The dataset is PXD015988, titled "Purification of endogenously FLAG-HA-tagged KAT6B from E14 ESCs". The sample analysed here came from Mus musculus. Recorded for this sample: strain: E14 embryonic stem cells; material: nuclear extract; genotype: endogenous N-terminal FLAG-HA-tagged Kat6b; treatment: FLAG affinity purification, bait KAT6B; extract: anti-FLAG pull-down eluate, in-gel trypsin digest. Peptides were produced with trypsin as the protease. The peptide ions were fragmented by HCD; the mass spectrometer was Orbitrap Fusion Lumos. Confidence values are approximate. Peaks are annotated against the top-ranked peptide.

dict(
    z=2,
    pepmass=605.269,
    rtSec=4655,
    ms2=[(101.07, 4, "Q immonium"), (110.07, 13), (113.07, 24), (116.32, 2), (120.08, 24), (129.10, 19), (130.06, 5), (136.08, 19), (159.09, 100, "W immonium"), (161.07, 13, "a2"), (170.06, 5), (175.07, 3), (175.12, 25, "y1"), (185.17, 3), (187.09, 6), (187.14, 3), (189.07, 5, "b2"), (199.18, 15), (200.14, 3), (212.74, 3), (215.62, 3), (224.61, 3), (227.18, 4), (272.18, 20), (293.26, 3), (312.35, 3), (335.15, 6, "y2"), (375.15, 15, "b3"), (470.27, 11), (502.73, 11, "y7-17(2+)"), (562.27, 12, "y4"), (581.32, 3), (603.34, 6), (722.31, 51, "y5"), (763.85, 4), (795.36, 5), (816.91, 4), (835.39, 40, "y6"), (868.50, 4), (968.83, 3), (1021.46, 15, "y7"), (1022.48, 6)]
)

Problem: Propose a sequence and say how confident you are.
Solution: GMWIC[Carbamidomethyl]QVC[Carbamidomethyl]R, 99%

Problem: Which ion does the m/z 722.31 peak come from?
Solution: At m/z 722.31: y5, corresponding to the last 5 residues (CQVCR), charge 1+.

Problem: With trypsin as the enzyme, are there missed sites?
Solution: Missed sites: 0.